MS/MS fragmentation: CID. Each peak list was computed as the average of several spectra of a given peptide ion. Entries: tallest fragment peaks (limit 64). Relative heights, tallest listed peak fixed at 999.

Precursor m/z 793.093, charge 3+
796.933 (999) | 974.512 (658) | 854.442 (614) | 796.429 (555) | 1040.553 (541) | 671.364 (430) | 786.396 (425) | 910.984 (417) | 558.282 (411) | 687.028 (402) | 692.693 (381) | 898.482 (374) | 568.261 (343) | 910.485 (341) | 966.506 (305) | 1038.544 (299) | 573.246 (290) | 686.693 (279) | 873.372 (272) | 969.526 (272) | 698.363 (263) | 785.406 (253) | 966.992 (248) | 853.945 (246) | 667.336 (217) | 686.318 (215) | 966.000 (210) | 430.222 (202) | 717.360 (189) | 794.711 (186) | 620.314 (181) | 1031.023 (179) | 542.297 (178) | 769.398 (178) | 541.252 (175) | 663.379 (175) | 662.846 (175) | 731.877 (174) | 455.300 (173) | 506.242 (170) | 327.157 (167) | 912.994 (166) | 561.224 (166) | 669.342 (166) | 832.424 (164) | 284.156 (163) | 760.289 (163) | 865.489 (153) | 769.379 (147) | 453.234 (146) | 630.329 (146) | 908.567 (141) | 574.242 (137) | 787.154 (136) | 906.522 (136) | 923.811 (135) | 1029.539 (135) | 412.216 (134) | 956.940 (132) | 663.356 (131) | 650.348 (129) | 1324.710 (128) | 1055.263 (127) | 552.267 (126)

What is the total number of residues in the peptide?
A total of 22 residues.

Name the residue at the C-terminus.
R (arginine).

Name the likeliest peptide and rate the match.
1. STLQQIDPVAGQVAALVLC[+57.0215]HTR | 99%

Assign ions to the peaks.
y4 = 573.246, y5 = 686.318, y6 = 785.406, y7 = 898.482, y8 = 969.526, y9 = 1040.553, y12 = 1324.710, y12(2+) = 662.846, y13(2+) = 698.363, y15(2+) = 796.429, y16(2+) = 853.945, y17(2+) = 910.485, y18(2+) = 974.512, y19(2+) = 1038.544, y19(3+) = 692.693, b4 = 430.222, b5 = 558.282, b6 = 671.364, b7 = 786.396, y18-17(2+) = 966.000, y19-18(2+) = 1029.539, b3-18 = 284.156, b4-18 = 412.216, b5-17 = 541.252, b7-17 = 769.379, internal-PVAGQ = 453.234, y4 13C = 574.242, y12(2+) 13C = 663.356, y15(2+) 13C = 796.933, y17(2+) 13C = 910.984, y18-17(2+) 13C = 966.506, y18-17(2+) 13C2 = 966.992